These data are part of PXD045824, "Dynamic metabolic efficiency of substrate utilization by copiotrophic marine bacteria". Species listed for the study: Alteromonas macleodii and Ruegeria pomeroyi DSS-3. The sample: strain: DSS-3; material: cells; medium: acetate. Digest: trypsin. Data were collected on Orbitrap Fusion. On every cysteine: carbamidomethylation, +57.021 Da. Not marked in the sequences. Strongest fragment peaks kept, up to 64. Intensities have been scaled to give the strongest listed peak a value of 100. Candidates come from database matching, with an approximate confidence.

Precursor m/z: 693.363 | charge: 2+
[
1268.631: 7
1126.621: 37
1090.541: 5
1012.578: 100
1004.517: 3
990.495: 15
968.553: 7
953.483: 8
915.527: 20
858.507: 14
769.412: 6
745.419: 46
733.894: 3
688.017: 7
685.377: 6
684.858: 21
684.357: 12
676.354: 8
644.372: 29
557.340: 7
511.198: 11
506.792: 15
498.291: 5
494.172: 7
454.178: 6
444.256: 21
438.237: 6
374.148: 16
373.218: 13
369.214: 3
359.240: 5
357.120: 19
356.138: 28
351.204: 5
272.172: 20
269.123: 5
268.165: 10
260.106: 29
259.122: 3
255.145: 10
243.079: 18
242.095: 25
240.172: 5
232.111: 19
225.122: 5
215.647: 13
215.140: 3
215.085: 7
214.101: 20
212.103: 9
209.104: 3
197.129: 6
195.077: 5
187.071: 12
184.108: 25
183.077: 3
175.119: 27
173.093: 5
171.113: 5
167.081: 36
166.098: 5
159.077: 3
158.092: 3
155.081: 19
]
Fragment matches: 175.119 = y1 +R; 272.172 = y2 +P; 373.218 = y3 +T; 444.256 = y4 +A; 557.340 = y5 +I; 644.372 = y6 +S; 745.419 = y7 +T; 858.507 = y8 +L; 915.527 = y9 +G; 1012.578 = y10 +P; 506.792 = y10^2; 1126.621 = y11 +N; 260.106 = b2 +QM; 374.148 = b3 +N; 158.092 = y1-NH3; 255.145 = y2-NH3; 242.095 = b2-H2O; 243.079 = b2-NH3; 356.138 = b3-H2O; 357.120 = b3-NH3; 454.178 = b4-NH3; 511.198 = b5-NH3; 232.111 = a2; 684.357 = prec-H2O^2; 155.081 = int(PG); 171.113 = int(GL); 173.093 = int(AT); 184.108 = int(NP-CO); 197.129 = int(LT-H2O); 212.103 = int(NP); 215.140 = int(LT); 268.165 = int(PGL); 269.123 = int(NPG); 369.214 = int(PGLT)
Candidate peptides:
1. QMNPGLTSIATPR - secure
Modifications: none
Elemental formula: C58H100N18O19S
Theoretical neutral mass: 1384.7133 Da
Backbone bonds with an ion: 11 of 12
Organism: Ruegeria pomeroyi
Observed mass: 1384.711 Da
Residues the ladder does not order: Q1-M2